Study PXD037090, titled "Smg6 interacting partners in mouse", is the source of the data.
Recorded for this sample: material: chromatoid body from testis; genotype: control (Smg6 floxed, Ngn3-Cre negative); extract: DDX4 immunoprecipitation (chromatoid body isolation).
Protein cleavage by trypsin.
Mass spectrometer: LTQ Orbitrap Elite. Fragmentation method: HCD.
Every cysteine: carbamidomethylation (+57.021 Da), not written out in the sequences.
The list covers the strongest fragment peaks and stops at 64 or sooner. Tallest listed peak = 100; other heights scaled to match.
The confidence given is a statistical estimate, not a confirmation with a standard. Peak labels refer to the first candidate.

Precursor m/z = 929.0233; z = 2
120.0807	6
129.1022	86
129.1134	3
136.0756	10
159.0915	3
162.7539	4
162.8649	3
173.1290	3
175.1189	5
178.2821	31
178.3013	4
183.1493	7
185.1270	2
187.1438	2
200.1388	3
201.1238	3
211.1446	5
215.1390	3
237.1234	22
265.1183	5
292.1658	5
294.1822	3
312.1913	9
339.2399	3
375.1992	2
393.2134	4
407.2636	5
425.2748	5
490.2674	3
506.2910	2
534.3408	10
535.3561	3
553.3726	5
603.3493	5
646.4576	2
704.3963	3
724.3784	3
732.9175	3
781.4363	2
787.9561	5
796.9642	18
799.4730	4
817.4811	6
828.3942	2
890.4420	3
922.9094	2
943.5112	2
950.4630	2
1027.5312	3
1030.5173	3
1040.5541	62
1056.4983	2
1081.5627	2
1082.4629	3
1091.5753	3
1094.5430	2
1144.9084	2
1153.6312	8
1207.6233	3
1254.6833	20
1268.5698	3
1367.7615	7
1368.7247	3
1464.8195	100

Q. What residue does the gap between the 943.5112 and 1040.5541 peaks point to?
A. Peak-to-peak difference 97.0429; matches proline (P), residue mass 97.0528.

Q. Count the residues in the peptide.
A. The peptide has 15 residues.

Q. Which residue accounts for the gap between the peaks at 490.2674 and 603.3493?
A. The gap equals 113.0819 and corresponds to leucine or isoleucine (L/I), which has a residue mass of 113.0841.

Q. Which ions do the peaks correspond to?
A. 175.1189 [y1], 534.3408 [y4], 943.5112 [y7], 1040.5541 [y8], 1153.6312 [y9], 1254.6833 [y10], 1367.7615 [y11], 1464.8195 [y12], 732.9175 [y12++], 796.9642 [y13++], 265.1183 [b2], 393.2134 [b3], 490.2674 [b4], 603.3493 [b5], 704.3963 [b6], 817.4811 [b7], 787.9561 [y13-H2O++], 375.1992 [b3-H2O], 799.4730 [b7-H2O], 237.1234 [a2], 183.1493 [internal PI-CO], 187.1438 [internal IT-CO], 211.1446 [internal PI], 215.1390 [internal IT], 292.1658 [internal YK], 294.1822 [internal PIT-H2O], 312.1913 [internal PIT], 339.2399 [internal KPI], 425.2748 [internal PITI], 120.0807 [Imm-F], 129.1134 [Imm-R], 136.0756 [Imm-Y]

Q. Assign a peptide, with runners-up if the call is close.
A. TYKPITIPFFDVFLR
Confidence: 99%

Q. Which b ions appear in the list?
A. b2, b3, b4, b5, b6 and b7.